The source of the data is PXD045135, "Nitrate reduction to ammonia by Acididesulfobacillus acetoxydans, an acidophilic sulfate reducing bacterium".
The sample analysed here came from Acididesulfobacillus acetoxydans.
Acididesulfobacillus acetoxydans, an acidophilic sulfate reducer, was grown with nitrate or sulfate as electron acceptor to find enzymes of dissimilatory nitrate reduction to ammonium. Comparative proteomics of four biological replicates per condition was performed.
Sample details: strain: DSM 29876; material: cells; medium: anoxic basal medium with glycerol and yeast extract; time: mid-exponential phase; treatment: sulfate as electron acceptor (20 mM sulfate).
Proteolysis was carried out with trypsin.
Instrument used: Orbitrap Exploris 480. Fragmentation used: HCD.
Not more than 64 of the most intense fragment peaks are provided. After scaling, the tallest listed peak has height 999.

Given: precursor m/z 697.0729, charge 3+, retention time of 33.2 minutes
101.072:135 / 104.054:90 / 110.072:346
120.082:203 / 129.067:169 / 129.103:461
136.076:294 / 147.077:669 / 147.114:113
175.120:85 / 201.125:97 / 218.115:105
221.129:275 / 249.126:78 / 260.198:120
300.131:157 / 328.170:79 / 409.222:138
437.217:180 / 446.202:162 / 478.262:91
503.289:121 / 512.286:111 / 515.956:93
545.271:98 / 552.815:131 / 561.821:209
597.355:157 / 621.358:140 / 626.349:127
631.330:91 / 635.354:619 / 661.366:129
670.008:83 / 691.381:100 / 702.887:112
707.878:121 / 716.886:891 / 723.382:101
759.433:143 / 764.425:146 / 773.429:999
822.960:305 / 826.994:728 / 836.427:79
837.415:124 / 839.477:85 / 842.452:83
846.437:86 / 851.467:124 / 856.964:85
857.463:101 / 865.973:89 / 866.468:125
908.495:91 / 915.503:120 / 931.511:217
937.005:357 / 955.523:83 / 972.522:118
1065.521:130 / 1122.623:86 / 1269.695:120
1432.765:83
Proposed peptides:
  DIAHPISAAAREVIQSAVLK	60%
  another sequence or form	40%
Observed mass: 2088.197 Da
Fragment annotation: 101.072 -> imm(Q), 110.072 -> imm(H), 129.103 -> y1-H2O, 147.114 -> y1, 201.125 -> a2, 260.198 -> y2, 409.222 -> a4, 437.217 -> b4, 597.355 -> y17(3+), 826.994 -> y16(2+), 856.964 -> b17-H2O(2+), 857.463 -> b17-NH3(2+), 865.973 -> b17(2+), 866.468 -> b17(2+) iso1, 915.503 -> b18(2+)
Further peaks fit a co-eluting peptide: RKPELGTGPSVFYLVGGGGAGA, charge 3, m/z 697.38; its peaks: 147.077 -> y2, 218.115 -> y3, 446.202 -> y7, 545.271 -> y8, 839.477 -> b8, 1269.695 -> b12, 1432.765 -> b13